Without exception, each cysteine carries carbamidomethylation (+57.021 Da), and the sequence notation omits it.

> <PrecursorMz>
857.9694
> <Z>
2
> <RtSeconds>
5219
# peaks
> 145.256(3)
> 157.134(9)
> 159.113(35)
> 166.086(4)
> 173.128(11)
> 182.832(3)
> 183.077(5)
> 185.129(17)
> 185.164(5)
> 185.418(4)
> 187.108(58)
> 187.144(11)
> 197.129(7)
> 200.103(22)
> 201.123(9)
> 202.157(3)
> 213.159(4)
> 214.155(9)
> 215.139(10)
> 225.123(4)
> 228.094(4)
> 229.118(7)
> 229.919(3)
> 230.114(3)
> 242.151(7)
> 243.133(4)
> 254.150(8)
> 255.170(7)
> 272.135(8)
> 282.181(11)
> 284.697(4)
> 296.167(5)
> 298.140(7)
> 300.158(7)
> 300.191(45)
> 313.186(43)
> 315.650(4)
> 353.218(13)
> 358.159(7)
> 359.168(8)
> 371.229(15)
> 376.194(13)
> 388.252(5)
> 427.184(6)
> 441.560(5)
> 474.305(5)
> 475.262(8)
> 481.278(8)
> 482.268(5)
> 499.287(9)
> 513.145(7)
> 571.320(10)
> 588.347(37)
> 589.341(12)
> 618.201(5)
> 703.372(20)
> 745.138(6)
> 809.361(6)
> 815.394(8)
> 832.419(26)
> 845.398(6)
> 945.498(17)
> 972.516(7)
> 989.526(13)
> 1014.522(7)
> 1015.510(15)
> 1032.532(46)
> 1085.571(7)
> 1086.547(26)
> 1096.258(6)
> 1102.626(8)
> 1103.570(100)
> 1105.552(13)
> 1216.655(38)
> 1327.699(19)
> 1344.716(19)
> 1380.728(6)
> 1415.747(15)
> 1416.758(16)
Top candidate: SVLAQIASIEDLVSRN (99%)
Molecular formula: C73H127N21O26; Mass error: -1.1 ppm; Explained intensity: 77%
Fragment ions:
- int(LA-CO), 157.134
- a2, 159.113
- int(SI-CO), 173.128
- int(LA), 185.129
- int(VL-CO), 185.164
- b2, 187.108
- int(AQ), 200.103
- int(SI), 201.123
- int(VL), 213.159
- int(QI-CO), 214.155
- int(IE-CO), 215.139
- int(IE-H2O), 225.123
- int(DL), 229.118
- int(QI), 242.151
- int(IE), 243.133
- y2-NH3, 272.135
- b3-H2O, 282.181
- b3, 300.191
- int(LAQ), 313.186
- b4-H2O, 353.218
- int(IED), 358.159
- y3-NH3, 359.168
- b4, 371.229
- y3, 376.194
- y4, 475.262
- b5-H2O, 481.278
- b5, 499.287
- y5-NH3, 571.320
- y5, 588.347
- y6, 703.372
- y7-NH3, 815.394
- y7, 832.419
- y8, 945.498
- y9-H2O, 1014.522
- y9-NH3, 1015.510
- y9, 1032.532
- y10-NH3, 1086.547
- y10, 1103.570
- y11, 1216.655
- y12, 1344.716
- y13, 1415.747
- y13 M+1, 1416.758

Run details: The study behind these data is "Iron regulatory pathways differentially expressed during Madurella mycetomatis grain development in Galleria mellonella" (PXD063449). Sample: Madurella mycetomatis. Recorded for this sample: strain: MM55; material: mycelia; treatment: iron limitation; time: 7 days; medium: iron-deplete yeast nitrogen base with glucose and glutamine, pH 6.5; extract: SDS lysate, FASP tryptic digest. The digestion used trypsin. For these measurements the instrument was Q Exactive and fragmentation was done by HCD.